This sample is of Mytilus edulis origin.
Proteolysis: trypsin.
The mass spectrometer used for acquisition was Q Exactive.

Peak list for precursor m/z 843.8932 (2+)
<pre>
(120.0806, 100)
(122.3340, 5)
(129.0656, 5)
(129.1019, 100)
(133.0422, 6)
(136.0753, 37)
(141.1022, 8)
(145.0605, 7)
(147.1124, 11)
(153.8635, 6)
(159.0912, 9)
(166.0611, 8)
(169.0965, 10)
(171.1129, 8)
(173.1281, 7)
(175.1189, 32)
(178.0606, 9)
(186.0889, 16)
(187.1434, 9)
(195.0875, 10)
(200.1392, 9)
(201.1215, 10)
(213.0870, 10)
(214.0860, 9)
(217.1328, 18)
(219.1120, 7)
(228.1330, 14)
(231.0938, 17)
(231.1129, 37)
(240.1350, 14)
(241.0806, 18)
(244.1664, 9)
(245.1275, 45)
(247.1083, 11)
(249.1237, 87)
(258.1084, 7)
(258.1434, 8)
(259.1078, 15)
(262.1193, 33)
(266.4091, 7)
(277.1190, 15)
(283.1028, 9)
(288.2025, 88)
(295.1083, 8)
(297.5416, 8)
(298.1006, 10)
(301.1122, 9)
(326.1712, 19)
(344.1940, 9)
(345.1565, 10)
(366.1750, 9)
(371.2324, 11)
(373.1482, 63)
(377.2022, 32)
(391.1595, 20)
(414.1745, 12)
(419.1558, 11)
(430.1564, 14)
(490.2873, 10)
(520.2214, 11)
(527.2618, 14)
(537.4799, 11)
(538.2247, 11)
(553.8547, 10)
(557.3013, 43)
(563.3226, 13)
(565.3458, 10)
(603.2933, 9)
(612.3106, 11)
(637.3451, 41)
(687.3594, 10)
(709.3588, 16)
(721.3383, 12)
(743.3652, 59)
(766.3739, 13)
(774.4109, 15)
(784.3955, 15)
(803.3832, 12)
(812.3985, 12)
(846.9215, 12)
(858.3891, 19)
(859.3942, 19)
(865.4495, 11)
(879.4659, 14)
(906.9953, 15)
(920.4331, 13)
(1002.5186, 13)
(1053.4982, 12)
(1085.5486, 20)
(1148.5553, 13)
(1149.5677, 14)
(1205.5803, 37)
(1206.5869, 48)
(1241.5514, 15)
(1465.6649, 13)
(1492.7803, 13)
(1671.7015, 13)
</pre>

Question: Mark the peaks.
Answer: 120.0806 (imm F), 231.0938 (y2-18), 249.1237 (a2), 259.1078 (b2-18), 277.1190 (b2), 366.1750 (int. VEH), 373.1482 (b3-18), 377.2022 (y3), 391.1595 (b3), 414.1745 (int. EHF), 490.2873 (y4), 520.2214 (b4-18), 527.2618 (int. EHFL), 538.2247 (b4), 637.3451 (y5), 774.4109 (y6), 1002.5186 (y8), 1149.5677 (y9)

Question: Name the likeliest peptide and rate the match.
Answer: EFNFM[Oxidation]VEHFLKET (confident)

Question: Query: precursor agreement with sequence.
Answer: Calculated m/z: 843.8952; error: -2.4 ppm.

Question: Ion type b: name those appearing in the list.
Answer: b2, b3 and b4.